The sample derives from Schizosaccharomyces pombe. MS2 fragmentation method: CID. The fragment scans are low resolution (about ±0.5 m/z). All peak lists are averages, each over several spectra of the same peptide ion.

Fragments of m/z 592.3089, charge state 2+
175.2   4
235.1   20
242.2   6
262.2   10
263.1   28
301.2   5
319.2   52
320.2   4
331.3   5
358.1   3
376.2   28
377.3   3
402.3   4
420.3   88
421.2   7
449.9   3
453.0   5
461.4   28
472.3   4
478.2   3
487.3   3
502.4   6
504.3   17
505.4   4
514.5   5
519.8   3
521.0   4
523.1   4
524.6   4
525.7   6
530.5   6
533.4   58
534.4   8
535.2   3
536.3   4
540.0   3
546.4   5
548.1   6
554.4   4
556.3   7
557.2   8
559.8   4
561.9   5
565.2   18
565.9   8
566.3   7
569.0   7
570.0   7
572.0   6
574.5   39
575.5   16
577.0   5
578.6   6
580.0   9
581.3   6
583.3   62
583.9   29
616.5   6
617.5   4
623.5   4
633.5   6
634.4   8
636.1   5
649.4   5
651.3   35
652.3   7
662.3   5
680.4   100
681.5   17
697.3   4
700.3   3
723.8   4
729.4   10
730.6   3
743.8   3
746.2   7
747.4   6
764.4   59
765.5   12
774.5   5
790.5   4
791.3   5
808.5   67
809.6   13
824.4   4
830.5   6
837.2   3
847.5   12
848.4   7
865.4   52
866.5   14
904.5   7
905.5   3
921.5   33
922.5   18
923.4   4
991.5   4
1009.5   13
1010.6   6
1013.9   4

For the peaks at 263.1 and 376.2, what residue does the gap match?
Subtraction gives 113.1, which matches the residue mass of leucine or isoleucine (L/I) (113.1).

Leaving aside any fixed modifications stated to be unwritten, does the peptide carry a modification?
No modifications to list.

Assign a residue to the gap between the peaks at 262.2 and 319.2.
Gap: 57.0 | Match: glycine (G) | Residue mass: 57.0

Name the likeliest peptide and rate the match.
DFLQFITGSR (0.99)

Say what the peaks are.
y6+ at 680.4, y4+ at 420.3, y7+ at 808.5, precursor-H2O++ at 583.3, b6+ at 764.4, y5+ at 533.4, y3+ at 319.2, b7+ at 865.4, b5+ at 651.3, y8+ at 921.5, b3+ at 376.2, y8++ at 461.4, b2+ at 263.1, a2+ at 235.1, b8+ at 922.5, y6+ iso1 at 681.5, b4+ at 504.3, b7+ iso1 at 866.5, y7+ iso1 at 809.6, b9+ at 1009.5, b7-H2O+ at 847.5, b6+ iso1 at 765.5, y2+ at 262.2, y5+ iso1 at 534.4, b5-NH3+ at 634.4, b5+ iso1 at 652.3, y4+ iso1 at 421.2, b9+ iso1 at 1010.6, y3-H2O+ at 301.2, y1+ at 175.2, b4+ iso1 at 505.4, b9-H2O+ at 991.5, b8+ iso1 at 923.4, y7-H2O+ at 790.5, b3+ iso1 at 377.3, b3-H2O+ at 358.1, b4-NH3+ at 487.3

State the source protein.
Probable ubiquitin fusion degradation protein C12B10.01c (SPAC12B10.01c, Q10435), residues 1568 to 1577.

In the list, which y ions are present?
y1, y2, y3, y4, y5, y6, y7 and y8.

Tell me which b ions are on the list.
b2, b3, b4, b5, b6, b7, b8 and b9.